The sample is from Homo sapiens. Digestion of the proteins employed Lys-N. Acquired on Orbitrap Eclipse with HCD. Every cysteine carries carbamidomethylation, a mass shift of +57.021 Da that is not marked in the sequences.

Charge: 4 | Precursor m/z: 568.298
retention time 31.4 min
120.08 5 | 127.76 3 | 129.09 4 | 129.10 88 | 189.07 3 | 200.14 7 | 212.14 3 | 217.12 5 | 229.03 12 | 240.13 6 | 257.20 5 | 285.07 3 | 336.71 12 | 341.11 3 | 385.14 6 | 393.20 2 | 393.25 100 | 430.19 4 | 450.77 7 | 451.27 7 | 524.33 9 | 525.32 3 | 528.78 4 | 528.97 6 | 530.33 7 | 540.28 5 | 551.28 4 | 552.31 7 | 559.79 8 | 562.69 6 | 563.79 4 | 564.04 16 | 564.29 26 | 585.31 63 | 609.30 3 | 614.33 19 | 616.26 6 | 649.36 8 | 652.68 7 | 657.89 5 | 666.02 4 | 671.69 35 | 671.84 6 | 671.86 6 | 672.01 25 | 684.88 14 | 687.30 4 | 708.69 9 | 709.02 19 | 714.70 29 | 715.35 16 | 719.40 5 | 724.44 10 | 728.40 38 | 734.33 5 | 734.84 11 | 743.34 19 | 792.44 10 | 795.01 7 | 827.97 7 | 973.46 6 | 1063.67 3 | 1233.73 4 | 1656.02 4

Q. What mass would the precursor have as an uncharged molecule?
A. In daltons, 2269.163, from (m/z − 1.00728) × 4.

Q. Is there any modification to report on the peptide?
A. No, nothing to report.

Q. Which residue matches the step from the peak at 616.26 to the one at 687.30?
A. The spacing of 71.04 matches alanine (A), whose residue mass is 71.04.

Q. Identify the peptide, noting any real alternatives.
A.
- KEGDGEAKSAKPGDDVRERII	high

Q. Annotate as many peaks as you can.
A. 393.25 [y6++], 585.31 [y10++], 728.40 [y13++], 671.69 [y19+++], 714.70 [y20+++], 564.29 [precursor-NH3++++ M+1], 614.33 [y17+++], 743.34 [b15++], 564.04 [precursor-NH3++++], 684.88 [y12++], 734.84 [b15-NH3++], 792.44 [y14++], 649.36 [y11++], 451.27 [y7++ M+1], 530.33 [y4], 450.77 [y7++], 200.14 [int(AK)], 652.68 [y18+++], 552.31 [y15+++], 827.97 [y15++], 240.13 [b2-H2O], 385.14 [int(PGDD)], 973.46 [b10], 616.26 [b6], 719.40 [y13-H2O++], 734.33 [b15-H2O++], 687.30 [b7], 563.79 [precursor-H2O++++], 430.19 [b4], 551.28 [b11++]

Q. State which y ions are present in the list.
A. y4, y6, y7, y10, y11, y12, y13, y14, y15, y17, y18, y19 and y20.

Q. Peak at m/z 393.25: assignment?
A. m/z 393.25 represents y6++, namely the last 6 residues (VRERII), charge 2+.